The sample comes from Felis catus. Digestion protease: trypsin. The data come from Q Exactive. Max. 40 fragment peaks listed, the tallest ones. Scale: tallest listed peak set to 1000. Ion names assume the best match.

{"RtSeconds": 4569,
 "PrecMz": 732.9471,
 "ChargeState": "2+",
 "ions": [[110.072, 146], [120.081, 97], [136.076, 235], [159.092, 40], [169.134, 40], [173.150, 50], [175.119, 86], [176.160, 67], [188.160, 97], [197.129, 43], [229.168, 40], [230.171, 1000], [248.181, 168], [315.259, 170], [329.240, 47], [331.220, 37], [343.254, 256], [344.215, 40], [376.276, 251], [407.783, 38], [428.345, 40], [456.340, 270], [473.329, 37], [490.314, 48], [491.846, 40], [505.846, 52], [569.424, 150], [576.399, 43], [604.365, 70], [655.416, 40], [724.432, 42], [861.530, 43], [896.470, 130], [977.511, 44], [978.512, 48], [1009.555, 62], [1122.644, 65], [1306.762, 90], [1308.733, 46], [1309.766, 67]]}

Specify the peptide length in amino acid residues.
Residues: 8.

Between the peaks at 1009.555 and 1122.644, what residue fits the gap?
It works out to 113.089, which fits leucine or isoleucine (L/I) (residue mass 113.084).

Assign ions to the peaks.
376.276 [y1 +K(tmt)], 490.314 [y2 +N], 604.365 [y3 +N], 896.470 [y5 +YE], 1009.555 [y6 +I], 1122.644 [y7 +L], 343.254 [b1 +(tmt)-L], 456.340 [b2 +L], 569.424 [b3 +I], 861.530 [b5 +YE], 315.259 [a1], 428.345 [a2], 724.432 [prec-NH3(2+)], 136.076 [Y immonium], 230.171 [intact tag]

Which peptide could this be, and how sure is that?
* (tmt)-LLIYENNK(tmt) (confidence 0.99)

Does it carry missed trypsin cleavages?
There are none.